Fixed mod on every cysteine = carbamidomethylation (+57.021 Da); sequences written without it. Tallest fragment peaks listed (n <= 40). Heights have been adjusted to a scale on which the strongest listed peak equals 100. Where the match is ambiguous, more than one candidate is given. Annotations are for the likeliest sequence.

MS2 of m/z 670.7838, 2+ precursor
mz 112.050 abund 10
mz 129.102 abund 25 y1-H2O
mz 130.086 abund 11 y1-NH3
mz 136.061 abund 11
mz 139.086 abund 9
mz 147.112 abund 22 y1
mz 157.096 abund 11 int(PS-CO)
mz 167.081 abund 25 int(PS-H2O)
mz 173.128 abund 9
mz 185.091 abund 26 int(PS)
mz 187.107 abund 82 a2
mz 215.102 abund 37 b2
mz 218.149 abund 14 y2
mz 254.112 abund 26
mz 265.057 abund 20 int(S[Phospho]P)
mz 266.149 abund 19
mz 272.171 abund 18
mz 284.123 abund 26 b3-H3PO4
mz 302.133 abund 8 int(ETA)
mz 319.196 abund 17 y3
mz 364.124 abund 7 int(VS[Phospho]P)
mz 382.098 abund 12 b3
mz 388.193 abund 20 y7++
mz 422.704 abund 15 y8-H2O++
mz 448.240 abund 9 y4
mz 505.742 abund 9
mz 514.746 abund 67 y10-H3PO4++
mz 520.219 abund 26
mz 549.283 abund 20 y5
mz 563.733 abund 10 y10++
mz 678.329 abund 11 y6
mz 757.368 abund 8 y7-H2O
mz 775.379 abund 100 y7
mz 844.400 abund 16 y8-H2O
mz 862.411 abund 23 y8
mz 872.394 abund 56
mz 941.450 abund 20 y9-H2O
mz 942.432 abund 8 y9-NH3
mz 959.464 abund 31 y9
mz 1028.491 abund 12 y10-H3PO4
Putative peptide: DVS[Phospho]PSPETETAK
Probability: 65%
Close rivals: DVSPS[Phospho]PETETAK - 30%
From protein: Microtubule-associated protein 4 (Map4, Q5M7W5)

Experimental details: The study's record names Macaca mulatta and Rattus norvegicus. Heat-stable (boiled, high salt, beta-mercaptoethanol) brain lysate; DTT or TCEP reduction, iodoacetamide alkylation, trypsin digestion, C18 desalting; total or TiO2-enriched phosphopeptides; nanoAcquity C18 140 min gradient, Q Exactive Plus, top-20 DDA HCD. Protein cleavage by trypsin.